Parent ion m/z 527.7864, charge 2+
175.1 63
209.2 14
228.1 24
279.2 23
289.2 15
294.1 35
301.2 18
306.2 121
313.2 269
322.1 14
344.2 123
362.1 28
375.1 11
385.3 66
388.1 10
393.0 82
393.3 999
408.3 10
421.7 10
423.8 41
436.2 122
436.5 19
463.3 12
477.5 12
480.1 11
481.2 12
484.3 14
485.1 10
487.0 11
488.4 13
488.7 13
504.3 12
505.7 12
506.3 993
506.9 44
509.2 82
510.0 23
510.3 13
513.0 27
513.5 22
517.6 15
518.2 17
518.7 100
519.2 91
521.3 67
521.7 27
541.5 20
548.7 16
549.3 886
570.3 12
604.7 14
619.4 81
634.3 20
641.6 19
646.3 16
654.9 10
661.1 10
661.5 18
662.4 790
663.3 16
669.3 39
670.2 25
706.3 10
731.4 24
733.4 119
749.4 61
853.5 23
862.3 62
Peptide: [-17.0265]-QPINIISMR
Certainty: 99%
Chemical formula: C46H79N13O13S
Calculated mass: 1053.5641 Da
Bonds covered: 7 of 8
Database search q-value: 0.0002
Protein match: CBS domain-containing protein (AB1Y20_022594, A0AB34JGP7)
Precursor neutral mass: 1053.558 Da
Order not shown by the fragments: Q1-P2
Fragment annotation:
175.1 y1+
306.2 y2+
393.3 y3+
506.3 y4+
619.4 y5+
733.4 y6+
423.8 y7++
436.2 b4+
549.3 b5+
662.4 b6+
749.4 b7+
731.4 b7-H2O+
294.1 a3+
521.3 a5+
518.7 prec-H2O++
663.3 b6+ isotope

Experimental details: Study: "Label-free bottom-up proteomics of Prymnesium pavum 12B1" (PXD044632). The material is from Prymnesium parvum. Recorded for this sample: strain: 12B1; material: lyophilized cell pellet; extract: tryptic peptides (urea/SDS lysate). The protein sample was treated with trypsin for digestion. Fragment spectra were generated by CID and measured on Orbitrap Fusion. Fragments were measured at unit resolution, so match them within 0.5 m/z.